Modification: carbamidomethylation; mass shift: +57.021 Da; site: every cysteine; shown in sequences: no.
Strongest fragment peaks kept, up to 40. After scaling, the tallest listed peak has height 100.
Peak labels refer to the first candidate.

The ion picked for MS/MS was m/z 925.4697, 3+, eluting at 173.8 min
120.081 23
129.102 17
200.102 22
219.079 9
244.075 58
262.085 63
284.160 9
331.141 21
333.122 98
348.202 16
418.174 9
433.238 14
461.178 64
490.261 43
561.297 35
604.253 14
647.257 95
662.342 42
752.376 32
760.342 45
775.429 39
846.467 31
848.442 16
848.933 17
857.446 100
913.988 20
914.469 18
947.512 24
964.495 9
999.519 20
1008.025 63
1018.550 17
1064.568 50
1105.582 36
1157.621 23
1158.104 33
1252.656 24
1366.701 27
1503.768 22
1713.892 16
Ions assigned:
433.238  y5
490.261  y6
561.297  y7
662.342  y8
775.429  y9
846.467  y10
947.512  y11
1018.550  y12
1105.582  y13
1252.656  y14
1366.701  y15
1503.768  y16
752.376  y16++
1713.892  y18
857.446  y18++
913.988  y19++
1008.025  y21++
1064.568  y22++
1157.621  y23++
262.085  b2
333.122  b3
461.178  b4
647.257  b5
760.342  b6
129.102  y1-H2O
848.442  y18-H2O++
848.933  y18-NH3++
999.519  y21-NH3++
244.075  b2-H2O
200.102  internal AQ
331.141  internal MAQ
348.202  internal PIH
120.081  imm(F)
Candidates:
1. (carb)-SMAQWLSTLPIHNFSATALTAGGTGAK	99%
PTMs: carbamylation on the N-terminus; Calculated mass: 2773.3857 Da; Precursor mass error: +0.5 ppm; Matched intensity: 92%; Protein match: Pseudouridylate synthase 1 homolog (PUS1, Q9Y606); Position in protein: 386-412; Taxon: Homo sapiens; Observed mass: 2773.387 Da; Residues whose order the peaks leave open: S1-M2, S7-T8, P10-I11, G23-K27

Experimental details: The biological material was derived from Homo sapiens. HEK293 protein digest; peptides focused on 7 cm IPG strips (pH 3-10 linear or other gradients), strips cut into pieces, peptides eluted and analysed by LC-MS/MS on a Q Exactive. Sample details: run type: fraction series; strain: HEK293; material: cells; dose: 1 mg peptide; fraction: 06. The proteins were cleaved with trypsin. Fragmentation: HCD.